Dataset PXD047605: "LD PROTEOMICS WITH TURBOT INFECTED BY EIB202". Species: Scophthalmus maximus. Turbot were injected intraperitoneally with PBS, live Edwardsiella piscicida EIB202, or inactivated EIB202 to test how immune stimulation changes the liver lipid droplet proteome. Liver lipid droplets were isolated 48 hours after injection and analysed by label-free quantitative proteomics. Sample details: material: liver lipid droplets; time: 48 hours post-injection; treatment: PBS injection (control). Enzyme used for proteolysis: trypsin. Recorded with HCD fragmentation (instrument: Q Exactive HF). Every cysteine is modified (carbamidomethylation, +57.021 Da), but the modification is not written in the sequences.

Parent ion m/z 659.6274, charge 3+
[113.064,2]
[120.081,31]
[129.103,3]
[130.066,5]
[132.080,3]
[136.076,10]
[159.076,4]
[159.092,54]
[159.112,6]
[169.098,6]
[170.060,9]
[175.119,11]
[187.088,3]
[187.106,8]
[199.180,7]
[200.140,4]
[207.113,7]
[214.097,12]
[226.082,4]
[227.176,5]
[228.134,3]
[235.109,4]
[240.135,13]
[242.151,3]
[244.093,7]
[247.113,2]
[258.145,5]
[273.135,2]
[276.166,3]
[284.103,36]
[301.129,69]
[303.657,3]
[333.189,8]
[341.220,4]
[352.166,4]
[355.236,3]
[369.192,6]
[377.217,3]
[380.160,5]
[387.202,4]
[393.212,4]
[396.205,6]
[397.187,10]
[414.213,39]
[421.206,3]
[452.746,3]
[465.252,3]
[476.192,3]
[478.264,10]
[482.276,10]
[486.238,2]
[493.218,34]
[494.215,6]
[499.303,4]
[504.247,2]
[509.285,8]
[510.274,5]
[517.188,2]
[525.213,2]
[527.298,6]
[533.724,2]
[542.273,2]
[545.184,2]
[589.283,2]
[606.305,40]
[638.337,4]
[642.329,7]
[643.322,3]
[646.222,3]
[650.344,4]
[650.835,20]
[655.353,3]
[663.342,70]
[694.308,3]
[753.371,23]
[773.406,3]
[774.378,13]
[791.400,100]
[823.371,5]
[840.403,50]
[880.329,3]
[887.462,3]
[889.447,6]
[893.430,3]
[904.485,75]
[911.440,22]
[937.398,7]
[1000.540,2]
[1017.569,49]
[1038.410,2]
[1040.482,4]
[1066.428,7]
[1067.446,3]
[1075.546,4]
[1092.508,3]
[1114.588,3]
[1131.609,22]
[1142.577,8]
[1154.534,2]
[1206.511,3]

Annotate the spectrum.
y1 175.119 | y3 333.189 | y4 493.218 | y4²⁺ 247.113 | y5 606.305 | y5²⁺ 303.657 | y6 753.371 | y7 840.403 | y8 911.440 | y9 1040.482 | y10 1154.534 | b2 187.106 | b3 258.145 | b4 421.206 | b7 694.308 | b9 937.398 | b10 1066.428 | y4-NH3 476.192 | y5-NH3 589.283 | y7-NH3 823.371 | y8-H2O 893.430 | b2-H2O 169.098 | b3-H2O 240.135 | b5-H2O 504.247 | a2 159.112 | a4 393.212 | imm F 120.081 | imm Y 136.076

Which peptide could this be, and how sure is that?
VSAYTGDENEASFLCSAR
Posterior probability: 0.99
Looks chimeric with: WNLLQGQTTTR, charge 2, m/z 659.35; its peaks: y2 276.166 | b2 301.129 | y3 377.217 | b3 414.213 | y4 478.264 | b4 527.298 | b5 655.353 | y6 663.342 | y7 791.400 | y8 904.485 | y9 1017.569 | y10 1131.609